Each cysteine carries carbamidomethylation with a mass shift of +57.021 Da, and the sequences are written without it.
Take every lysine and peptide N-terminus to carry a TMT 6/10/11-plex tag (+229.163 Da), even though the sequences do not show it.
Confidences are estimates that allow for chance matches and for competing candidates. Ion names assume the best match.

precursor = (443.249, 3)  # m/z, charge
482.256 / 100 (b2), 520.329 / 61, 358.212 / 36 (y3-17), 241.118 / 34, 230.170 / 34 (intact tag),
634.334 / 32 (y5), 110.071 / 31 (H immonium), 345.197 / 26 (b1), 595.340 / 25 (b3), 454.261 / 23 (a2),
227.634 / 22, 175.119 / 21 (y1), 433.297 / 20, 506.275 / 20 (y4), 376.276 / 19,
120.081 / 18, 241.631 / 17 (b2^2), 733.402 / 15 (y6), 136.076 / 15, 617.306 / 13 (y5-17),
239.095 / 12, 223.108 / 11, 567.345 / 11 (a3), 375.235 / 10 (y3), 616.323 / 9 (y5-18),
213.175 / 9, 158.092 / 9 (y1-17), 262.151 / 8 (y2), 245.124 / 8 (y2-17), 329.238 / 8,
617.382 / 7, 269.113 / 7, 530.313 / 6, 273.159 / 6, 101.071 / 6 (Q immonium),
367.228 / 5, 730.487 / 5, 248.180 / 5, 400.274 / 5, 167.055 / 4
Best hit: DHLVQMLSR 0.99
Calculated mass: 1326.7281 Da | Explained intensity: 62% | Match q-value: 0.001 | Species: Homo sapiens | Precursor neutral mass: 1326.725 Da | Residues whose order the peaks leave open: none

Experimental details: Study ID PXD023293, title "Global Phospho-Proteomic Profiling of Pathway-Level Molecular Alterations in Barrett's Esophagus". The specimen is from Homo sapiens. Recorded for this sample: material: esophageal biopsy; multiplexed: Barrett's esophagus, paired adjacent normal and non-Barrett's control biopsies. The peptides result from digestion with trypsin. The instrument was Q Exactive HF-X. Processing: isotope clusters collapsed and converted to charge 1; other peaks left as measured.